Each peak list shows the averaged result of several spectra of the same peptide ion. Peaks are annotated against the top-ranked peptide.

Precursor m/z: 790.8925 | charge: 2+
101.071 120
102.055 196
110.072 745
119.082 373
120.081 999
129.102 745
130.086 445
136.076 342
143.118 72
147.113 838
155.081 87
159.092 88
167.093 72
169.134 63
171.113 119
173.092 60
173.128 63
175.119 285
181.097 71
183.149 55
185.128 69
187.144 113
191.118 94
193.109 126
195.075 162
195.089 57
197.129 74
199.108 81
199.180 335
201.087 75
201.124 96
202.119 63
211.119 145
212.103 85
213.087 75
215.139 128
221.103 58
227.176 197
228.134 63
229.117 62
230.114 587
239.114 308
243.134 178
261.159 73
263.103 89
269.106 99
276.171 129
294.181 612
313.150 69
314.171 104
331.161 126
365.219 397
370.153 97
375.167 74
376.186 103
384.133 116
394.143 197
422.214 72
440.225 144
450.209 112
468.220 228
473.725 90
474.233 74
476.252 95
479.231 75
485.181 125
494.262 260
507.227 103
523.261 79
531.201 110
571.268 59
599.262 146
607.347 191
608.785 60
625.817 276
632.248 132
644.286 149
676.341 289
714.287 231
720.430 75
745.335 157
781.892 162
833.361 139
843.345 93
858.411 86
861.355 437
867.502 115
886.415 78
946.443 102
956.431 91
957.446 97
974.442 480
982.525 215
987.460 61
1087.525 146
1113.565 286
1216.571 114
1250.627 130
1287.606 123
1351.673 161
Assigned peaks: y1 (147.113), y2 (294.181), y3 (365.219), y4 (494.262), y5 (607.347), y6 (720.430), y7 (867.502), y8 (982.525), y9 (1113.565), y10 (1250.627), y10(2+) (625.817), y11 (1351.673), y11(2+) (676.341), b2 (230.114), b3 (331.161), b4 (468.220), b5 (599.262), b6 (714.287), b7 (861.355), b8 (974.442), b9 (1087.525), b10 (1216.571), b10(2+) (608.785), b11 (1287.606), y1-H2O (129.102), y1-NH3 (130.086), y2-H2O (276.171), y4-H2O (476.252), b2-H2O (212.103), b2-NH3 (213.087), b3-H2O (313.150), b4-H2O (450.209), b7-H2O (843.345), b8-H2O (956.431), a2 (202.119), a4 (440.225), a5 (571.268), a7 (833.361), a8 (946.443), p-H2O(2+) (781.892), internal-EA-CO (173.092), internal-II-CO (199.180), internal-EA (201.087), internal-TH-CO (211.119), internal-IE-CO (215.139), internal-TH-H2O (221.103), internal-II (227.176), internal-TH (239.114), internal-IE (243.134), internal-FI (261.159), internal-DF (263.103), internal-HM (269.106), internal-IEA (314.171), internal-THM (370.153), internal-DFI (376.186), internal-HMD (384.133), internal-MDF (394.143), internal-THMD (485.181), internal-MDFI (507.227), internal-HMDF (531.201), Q immonium (101.071), E immonium (102.055), H immonium (110.072), F immonium (120.081), b8-H2O isotope (957.446)
Candidate sequences:
#1 TQTHMDFIIEAFK | 99%
PTMs: none
Elemental formula: C72H109N17O21S
Theoretical neutral mass: 1579.7705 Da
Share of listed intensity explained: 79%
Organism: Escherichia coli
Order taken from the database: T1-Q2

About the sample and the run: The biological material was derived from Escherichia coli. Peptide fragmentation: HCD.